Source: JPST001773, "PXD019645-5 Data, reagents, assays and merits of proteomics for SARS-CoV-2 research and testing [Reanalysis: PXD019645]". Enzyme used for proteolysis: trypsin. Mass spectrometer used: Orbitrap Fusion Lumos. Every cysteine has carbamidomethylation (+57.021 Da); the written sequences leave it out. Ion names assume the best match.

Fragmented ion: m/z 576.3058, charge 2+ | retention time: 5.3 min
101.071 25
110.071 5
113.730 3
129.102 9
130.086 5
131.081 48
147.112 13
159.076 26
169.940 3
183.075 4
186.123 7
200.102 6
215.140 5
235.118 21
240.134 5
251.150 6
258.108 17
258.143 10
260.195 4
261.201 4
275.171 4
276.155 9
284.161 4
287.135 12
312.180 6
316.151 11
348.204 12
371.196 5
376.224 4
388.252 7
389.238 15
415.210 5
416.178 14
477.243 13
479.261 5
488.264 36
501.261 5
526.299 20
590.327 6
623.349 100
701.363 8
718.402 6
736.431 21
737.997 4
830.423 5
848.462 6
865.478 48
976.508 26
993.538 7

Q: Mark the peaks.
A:
mz,ion
101.071,immonium Q
110.071,immonium H
129.102,y1-H2O
130.086,y1-NH3
131.081,a2
147.112,y1
159.076,b2
200.102,int AQ
235.118,int PH
251.150,int HI
258.108,int QE
258.143,y2-H2O
276.155,y2
287.135,b3
312.180,y5++
348.204,int LPH
389.238,y3
416.178,b4
477.243,int ELPH
488.264,y8-H2O++
526.299,y4
623.349,y5
736.431,y6
865.478,y7
976.508,y8-NH3
993.538,y8

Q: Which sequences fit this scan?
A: SAQELPHIEK (99%)

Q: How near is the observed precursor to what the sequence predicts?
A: The computed m/z is 576.3064; the error is therefore -1.0 ppm.